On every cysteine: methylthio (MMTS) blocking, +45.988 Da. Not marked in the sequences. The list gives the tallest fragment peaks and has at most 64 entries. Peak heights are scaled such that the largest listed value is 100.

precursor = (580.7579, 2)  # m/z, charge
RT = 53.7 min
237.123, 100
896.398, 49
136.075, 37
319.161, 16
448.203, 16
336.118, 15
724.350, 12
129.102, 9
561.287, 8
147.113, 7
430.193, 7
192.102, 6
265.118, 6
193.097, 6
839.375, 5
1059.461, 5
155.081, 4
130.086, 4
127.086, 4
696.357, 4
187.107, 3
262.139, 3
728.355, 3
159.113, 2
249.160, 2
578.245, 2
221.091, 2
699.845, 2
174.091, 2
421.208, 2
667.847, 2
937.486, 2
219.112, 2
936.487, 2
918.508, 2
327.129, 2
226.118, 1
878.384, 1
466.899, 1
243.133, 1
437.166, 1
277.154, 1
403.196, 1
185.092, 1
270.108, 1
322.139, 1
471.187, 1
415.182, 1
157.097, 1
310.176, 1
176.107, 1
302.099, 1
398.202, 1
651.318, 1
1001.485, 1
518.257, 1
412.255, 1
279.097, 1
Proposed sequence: TYGDYIEGDK, almost certain, 99%
Molecular formula: C51H73N11O20
Theoretical neutral mass: 1159.5033 Da
Share of listed intensity explained: 84%
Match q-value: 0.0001
Species: Marchantia polymorpha
Labelled peaks:
| m/z | ion |
|---|---|
| 147.113 | y1 |
| 262.139 | y2 |
| 319.161 | y3 |
| 448.203 | y4 |
| 561.287 | y5 |
| 724.350 | y6 |
| 839.375 | y7 |
| 896.398 | y8 |
| 1059.461 | y9 |
| 265.118 | b2 |
| 322.139 | b3 |
| 437.166 | b4 |
| 129.102 | y1-18 |
| 130.086 | y1-17 |
| 430.193 | y4-18 |
| 878.384 | y8-18 |
| 237.123 | a2 |
| 193.097 | internal YG-28 |
| 221.091 | internal YG |
| 243.133 | internal IE |
| 249.160 | internal YI-28 |
| 277.154 | internal YI |
| 279.097 | internal DY |
| 302.099 | internal EGD |
| 336.118 | internal YGD |
| 415.182 | internal IEGD |
| 136.075 | Y immonium |

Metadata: Organism(s): Marchantia polymorpha. Enzyme: trypsin. The instrument in this experiment was Orbitrap Exploris 480; ions were fragmented by HCD.